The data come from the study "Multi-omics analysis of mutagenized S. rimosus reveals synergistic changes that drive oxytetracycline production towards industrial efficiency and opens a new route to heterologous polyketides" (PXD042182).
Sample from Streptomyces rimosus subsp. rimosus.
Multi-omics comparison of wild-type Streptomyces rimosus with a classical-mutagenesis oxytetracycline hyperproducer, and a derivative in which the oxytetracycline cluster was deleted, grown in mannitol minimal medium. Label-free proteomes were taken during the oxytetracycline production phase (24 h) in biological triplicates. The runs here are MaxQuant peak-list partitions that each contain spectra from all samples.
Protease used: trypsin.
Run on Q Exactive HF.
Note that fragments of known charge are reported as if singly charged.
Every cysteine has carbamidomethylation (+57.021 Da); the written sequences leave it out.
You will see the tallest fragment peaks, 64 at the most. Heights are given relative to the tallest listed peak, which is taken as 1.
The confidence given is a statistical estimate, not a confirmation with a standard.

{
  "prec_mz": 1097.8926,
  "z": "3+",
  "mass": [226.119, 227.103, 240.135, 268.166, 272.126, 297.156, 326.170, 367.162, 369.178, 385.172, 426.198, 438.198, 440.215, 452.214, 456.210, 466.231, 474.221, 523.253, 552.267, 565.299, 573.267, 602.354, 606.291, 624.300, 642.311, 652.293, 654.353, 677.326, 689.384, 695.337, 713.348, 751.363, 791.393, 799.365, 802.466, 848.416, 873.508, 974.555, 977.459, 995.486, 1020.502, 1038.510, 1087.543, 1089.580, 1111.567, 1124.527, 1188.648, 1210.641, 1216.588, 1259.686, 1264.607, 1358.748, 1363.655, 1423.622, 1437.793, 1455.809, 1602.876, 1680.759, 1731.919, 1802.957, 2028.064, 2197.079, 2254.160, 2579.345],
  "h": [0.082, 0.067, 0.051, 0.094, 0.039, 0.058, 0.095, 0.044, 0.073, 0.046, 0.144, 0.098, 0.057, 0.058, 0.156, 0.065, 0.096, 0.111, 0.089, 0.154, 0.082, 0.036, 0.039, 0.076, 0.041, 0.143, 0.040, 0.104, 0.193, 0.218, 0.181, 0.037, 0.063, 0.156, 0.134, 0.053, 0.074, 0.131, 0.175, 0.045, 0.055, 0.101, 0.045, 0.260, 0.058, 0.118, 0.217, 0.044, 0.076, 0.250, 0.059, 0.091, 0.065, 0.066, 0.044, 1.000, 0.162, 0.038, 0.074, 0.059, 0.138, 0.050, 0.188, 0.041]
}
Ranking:
#1 EATTAPAAPEVPEPQAEFPVAVDTAISQEVVK - 99%
Modified residues: none; Chemical formula: C146H231N35O51; Calculated mass: 3290.6558 Da; Intensity explained: 78%; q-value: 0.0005; Protein: Multifunctional 2-oxoglutarate metabolism enzyme (kgd, A0ABY3YYC2); Neutral mass: 3290.656 Da
Fragment annotation: y5 at 602.354, y6 at 689.384, y7 at 802.466, y8 at 873.508, y9 at 974.555, y10 at 1089.580, y11 at 1188.648, y12 at 1259.686, y13 at 1358.748, y14 at 1455.809, y15 at 1602.876, y16 at 1731.919, y17 at 1802.957, y19 at 2028.064, y21 at 2254.160, y24 at 2579.345, b5 at 474.221, b7 at 642.311, b8 at 713.348, b11 at 1038.510, b13 at 1264.607, y14-H2O at 1437.793, b4-H2O at 385.172, b5-H2O at 456.210, b7-H2O at 624.300, b8-H2O at 695.337, b11-H2O at 1020.502, internal-PQ at 226.119, internal-PE at 227.103, internal-APA at 240.135, internal-PVA at 268.166, internal-PQA at 297.156, internal-PEV at 326.170, internal-AAPE at 369.178, internal-EPQA at 426.198, internal-PEPQ at 452.214, internal-PAAPE at 466.231, internal-PEPQA at 523.253, internal-PEVPE at 552.267, internal-PAAPEV at 565.299, internal-PQAEF at 573.267, internal-PEPQAE at 652.293